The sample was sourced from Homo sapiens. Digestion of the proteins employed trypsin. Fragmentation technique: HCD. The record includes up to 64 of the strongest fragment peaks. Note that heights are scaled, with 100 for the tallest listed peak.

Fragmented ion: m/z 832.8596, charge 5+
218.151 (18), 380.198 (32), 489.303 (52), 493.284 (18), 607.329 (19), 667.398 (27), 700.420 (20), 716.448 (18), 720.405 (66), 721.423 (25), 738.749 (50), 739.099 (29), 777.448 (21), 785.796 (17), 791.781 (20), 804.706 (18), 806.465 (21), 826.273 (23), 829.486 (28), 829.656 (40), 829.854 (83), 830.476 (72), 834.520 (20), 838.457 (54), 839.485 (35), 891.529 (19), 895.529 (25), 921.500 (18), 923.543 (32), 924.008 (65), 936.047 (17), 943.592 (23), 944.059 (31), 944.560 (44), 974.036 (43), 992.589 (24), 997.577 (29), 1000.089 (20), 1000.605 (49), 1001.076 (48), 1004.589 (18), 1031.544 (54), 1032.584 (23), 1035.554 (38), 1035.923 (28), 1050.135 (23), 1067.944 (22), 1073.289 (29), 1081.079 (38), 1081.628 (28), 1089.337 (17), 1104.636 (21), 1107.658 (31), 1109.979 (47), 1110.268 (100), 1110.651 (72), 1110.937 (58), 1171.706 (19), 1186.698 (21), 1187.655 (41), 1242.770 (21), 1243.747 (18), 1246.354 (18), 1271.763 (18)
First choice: ELHINLIPNKQDRTLTIVDTGIGM[Oxidation]TKADLINNLGTIAK
Posterior probability: 90%
Mods: oxidation on M24 | Molecular formula: C181H311N51O58S | Precursor mass error: -1.4 ppm | Share of listed intensity explained: 29% | Bond coverage: 12 of 37 | From protein: Heat shock protein HSP 90-alpha (HSP90AA1, P07900) | Protein's organism: Homo sapiens | Residues the ladder does not order: E1-H3, I7-I17, T20-I22, G23-D28, N31-L33, G34-I36, A37-K38
Assigned peaks: y2 218.151, y5 489.303, y8 830.476, y16^2 838.457, y19^2 974.036, y20^2 1031.544, y21^2 1081.079, b3 380.198, b4 493.284, b5 607.329, b6 720.405, b19^3 738.749, b28^3 1035.554, b30^3 1110.937